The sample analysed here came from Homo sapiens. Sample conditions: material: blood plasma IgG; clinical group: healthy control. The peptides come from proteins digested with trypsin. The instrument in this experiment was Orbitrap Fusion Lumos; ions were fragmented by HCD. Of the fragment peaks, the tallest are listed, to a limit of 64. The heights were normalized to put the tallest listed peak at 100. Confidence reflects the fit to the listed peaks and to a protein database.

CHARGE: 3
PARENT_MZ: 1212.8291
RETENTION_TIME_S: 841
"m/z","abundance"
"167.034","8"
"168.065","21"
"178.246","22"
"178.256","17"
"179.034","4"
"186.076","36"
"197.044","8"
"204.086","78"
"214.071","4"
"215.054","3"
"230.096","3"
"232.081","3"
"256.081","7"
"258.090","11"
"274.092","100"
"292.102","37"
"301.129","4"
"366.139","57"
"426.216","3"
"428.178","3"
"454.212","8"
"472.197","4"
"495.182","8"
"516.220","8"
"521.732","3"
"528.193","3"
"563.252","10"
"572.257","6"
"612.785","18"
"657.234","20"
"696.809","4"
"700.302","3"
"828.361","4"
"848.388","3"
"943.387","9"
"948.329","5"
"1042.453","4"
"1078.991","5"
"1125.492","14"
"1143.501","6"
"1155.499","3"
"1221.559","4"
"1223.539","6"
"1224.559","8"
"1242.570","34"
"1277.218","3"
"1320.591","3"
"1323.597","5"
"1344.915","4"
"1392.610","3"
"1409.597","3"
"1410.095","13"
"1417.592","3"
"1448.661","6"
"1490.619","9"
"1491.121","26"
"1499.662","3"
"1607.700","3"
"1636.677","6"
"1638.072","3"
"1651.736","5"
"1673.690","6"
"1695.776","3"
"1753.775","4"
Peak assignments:
m/z 943.387: b8
m/z 1042.453: b9 +V
m/z 1143.501: b10 +T
m/z 1125.492: b10-H2O
m/z 168.065: HexNAc-2H2O
m/z 186.076: HexNAc-H2O
m/z 204.086: HexNAc
m/z 274.092: NeuAc-H2O
m/z 292.102: NeuAc
m/z 366.139: HexHexNAc
m/z 528.193: Hex2HexNAc
m/z 657.234: HexHexNAcNeuAc
m/z 1607.700: Y1
m/z 1753.775: Y1+Fuc
Peptide: EPAEENLC[Carbamidomethyl]VTSR plus an N-glycan near 2231 Da; its composition is open, taking the precursor as the M+1 isotope peak
Estimated confidence: fairly high, 90%
Runners-up: none found
Observed mass: 3635.465 Da